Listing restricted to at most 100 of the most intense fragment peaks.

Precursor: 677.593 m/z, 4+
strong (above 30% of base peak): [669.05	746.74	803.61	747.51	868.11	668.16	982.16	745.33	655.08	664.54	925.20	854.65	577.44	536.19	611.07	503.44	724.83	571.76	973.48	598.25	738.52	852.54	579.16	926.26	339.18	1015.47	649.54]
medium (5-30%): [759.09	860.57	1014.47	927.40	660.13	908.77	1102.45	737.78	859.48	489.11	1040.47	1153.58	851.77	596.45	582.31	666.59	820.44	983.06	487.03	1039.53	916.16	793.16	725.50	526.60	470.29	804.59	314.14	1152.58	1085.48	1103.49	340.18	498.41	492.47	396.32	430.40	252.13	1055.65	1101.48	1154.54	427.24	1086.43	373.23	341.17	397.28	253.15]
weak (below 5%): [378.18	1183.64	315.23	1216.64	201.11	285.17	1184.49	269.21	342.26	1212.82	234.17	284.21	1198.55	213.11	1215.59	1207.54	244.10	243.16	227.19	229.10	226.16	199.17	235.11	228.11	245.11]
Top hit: LRHEFHK[+57.0215]WSTIIENNFQEGHK, tentative, 50% / LRHEFH[+57.0215]KWSTIIENNFQEGHK, doubtful, 15% / another sequence or form, doubtful, 35%
The site of the modification is ambiguous.
Explained peaks, taking the likeliest candidate:
746.74: b11^2+ or b17^3+
803.61: b12^2+
868.11: b13^2+
982.16: b15^2+
745.33: y6
655.08: b15^3+
925.20: b14^2+
854.65: b20^3+
536.19: b4 or b12^3+
503.44: b7^2+
724.83: y17^3+
973.48: y8
598.25: y5
579.16: b13^3+
759.09: y13^2+
1102.45: y9
851.77: y14^2+
596.45: b8^2+
820.44: b6
916.16: b14-H2O^2+
470.29: y4
1085.48: y9-NH3
1103.49: y9 isotope
498.41: b11^3+
430.40: y7^2+
252.13: b2-H2O
1055.65: b16^2+
373.23: y6^2+
1212.82: b19^2+
284.21: y2
1198.55: y10-NH3
1215.59: y10

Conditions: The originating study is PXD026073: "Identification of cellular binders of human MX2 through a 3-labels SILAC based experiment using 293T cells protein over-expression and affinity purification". The origin of the sample is Homo sapiens. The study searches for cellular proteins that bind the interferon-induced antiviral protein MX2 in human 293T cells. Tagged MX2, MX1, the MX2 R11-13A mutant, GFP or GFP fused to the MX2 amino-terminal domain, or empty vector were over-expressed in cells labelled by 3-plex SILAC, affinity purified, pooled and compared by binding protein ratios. Protein digestion was performed with trypsin. These spectra were measured on LTQ Orbitrap Velos. Low-resolution MS/MS; allow 0.5 m/z on fragment masses.